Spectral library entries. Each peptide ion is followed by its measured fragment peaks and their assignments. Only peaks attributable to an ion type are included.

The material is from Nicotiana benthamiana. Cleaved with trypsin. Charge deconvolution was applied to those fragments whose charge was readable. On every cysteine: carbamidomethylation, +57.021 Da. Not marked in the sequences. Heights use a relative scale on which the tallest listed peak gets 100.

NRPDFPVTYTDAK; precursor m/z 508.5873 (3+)
120.081/26 = immonium F
129.102/14 = y1-H2O
130.086/4 = y1-NH3
136.076/12 = immonium Y
147.113/9 = y1
169.134/9 = internal PV-CO
197.129/5 = internal PV
201.123/9 = y2-NH3
218.150/21 = y2
237.123/8 = internal TY-CO
265.118/6 = internal TY
271.151/3 = b2
333.177/5 = y3
434.225/11 = y4
481.193/2 = internal TYTD
483.231/43 = b4
597.288/11 = y5
602.305/7 = a5
630.300/100 = b5
680.325/2 = y6-H2O
698.336/45 = y6
727.352/4 = b6
779.395/2 = y7-H2O
797.409/12 = y7
826.421/6 = b7
894.457/5 = y8
Estimated confidence: 99%

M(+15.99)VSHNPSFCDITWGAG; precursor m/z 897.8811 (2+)
110.072/4 = immonium H
120.081/8 = immonium F
129.066/8 = y2-H2O
133.043/5 = immonium C(cam)
159.092/100 = immonium W
204.098/4 = y3
215.139/4 = internal IT
219.116/8 = a2
244.108/23 = internal WG
247.111/4 = b2
260.139/16 = internal TW-CO
270.124/6 = internal TW-H2O
276.065/16 = internal CD
288.134/27 = internal TW
315.145/16 = internal WGA
345.156/17 = internal TWG
390.177/25 = y4
416.193/8 = internal TWGA
423.133/6 = internal FCD
471.202/5 = b4
491.225/9 = y5
521.247/9 = b5-CH4SO
557.250/4 = a5
585.245/39 = b5
607.219/6 = internal PSFCD
751.321/4 = b7-H2O
769.331/8 = b7
916.398/23 = b8
1076.430/13 = b9
1127.458/5 = b10-CH4SO
1191.456/57 = b10
1240.542/8 = b11-CH4SO
1276.547/8 = a11
1304.541/24 = b11
1341.589/6 = b12-CH4SO
1387.578/39 = b12-H2O
1405.588/31 = b12
1573.657/14 = b13-H2O
1630.677/6 = b14-H2O
Estimated confidence: 95%